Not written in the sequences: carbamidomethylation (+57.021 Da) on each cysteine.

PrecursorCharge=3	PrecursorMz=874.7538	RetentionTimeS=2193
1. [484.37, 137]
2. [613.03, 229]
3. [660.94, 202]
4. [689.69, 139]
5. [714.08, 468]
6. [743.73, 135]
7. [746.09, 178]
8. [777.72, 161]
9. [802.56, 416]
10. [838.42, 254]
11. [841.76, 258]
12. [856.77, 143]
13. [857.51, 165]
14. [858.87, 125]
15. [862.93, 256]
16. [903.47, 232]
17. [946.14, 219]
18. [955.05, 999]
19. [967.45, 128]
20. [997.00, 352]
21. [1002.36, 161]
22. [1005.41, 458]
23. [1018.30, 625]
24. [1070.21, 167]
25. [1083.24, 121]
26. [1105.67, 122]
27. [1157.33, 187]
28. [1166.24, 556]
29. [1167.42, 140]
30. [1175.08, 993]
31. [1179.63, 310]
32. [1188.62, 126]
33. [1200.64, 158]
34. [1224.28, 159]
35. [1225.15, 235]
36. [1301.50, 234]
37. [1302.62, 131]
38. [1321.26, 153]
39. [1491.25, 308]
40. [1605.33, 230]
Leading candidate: ICPIETPEGPNIGLINSM(ox)CTYAR, 90%
Formula: C111H180N30O37S3; Mass error: +4.1 ppm; Intensity explained: 54%; Bonds covered: 11 of 22; Organism: Akkermansia muciniphila
Assignments:
- 613.03: b5
- 689.69: b13++
- 714.08: b6
- 746.09: b14++
- 802.56: b15++
- 841.76: y15++
- 903.47: b17++
- 955.05: y17++
- 1005.41: y18++
- 1018.30: y8
- 1070.21: y19++
- 1175.08: y21++
- 1224.28: b22++
- 1301.50: y11
- 1302.62: y11 iso1
- 1321.26: b12

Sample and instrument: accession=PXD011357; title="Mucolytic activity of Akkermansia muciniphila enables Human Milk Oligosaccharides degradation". This one is from Akkermansia muciniphila ATCC BAA-835. The sample was digested using trypsin. How were the spectra acquired? On LTQ Orbitrap, using CID. MS2 resolution: low (0.5 m/z tolerance).